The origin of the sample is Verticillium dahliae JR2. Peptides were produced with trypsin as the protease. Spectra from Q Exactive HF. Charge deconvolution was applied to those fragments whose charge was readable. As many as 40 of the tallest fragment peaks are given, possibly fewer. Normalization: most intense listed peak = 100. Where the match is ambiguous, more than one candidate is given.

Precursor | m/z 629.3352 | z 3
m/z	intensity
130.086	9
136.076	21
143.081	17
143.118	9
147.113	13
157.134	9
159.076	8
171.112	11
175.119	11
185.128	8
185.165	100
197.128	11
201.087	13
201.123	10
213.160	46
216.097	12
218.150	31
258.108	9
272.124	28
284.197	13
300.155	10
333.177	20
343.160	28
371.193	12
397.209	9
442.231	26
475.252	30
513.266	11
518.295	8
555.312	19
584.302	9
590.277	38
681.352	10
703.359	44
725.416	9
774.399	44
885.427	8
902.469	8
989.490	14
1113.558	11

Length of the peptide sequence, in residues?
Its length is 20 residues.

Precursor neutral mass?
By the relation M = (m/z − 1.00728) × 3, M is 1884.984 Da.

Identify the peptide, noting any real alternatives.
{"VIAAEAVAATSQALDAADAK": "99%"}

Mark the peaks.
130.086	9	y1-NH3
136.076	21	?
143.081	17	AA internal
143.118	9	AV-CO internal
147.113	13	y1
157.134	9	IA-CO internal
159.076	8	?
171.112	11	AV internal
175.119	11	?
185.128	8	IA internal
185.165	100	a2
197.128	11	?
201.087	13	AE internal
201.123	10	y2-NH3
213.160	46	b2
216.097	12	SQ internal
218.150	31	y2
258.108	9	DAA internal
272.124	28	AAE internal
284.197	13	b3
300.155	10	EAV internal
333.177	20	y3
343.160	28	AAEA internal
371.193	12	AEAV internal
397.209	9	?
442.231	26	?
475.252	30	y5
513.266	11	?
518.295	8	?
555.312	19	b6
584.302	9	?
590.277	38	y6
681.352	10	?
703.359	44	y7
725.416	9	b8
774.399	44	y8
885.427	8	y9-NH3
902.469	8	?
989.490	14	y10
1113.558	11	?

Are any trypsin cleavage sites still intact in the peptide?
No missed sites.

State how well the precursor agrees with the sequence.
m/z calculated: 629.3337. Resulting error: +2.4 ppm.

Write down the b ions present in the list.
b2, b3, b6 and b8.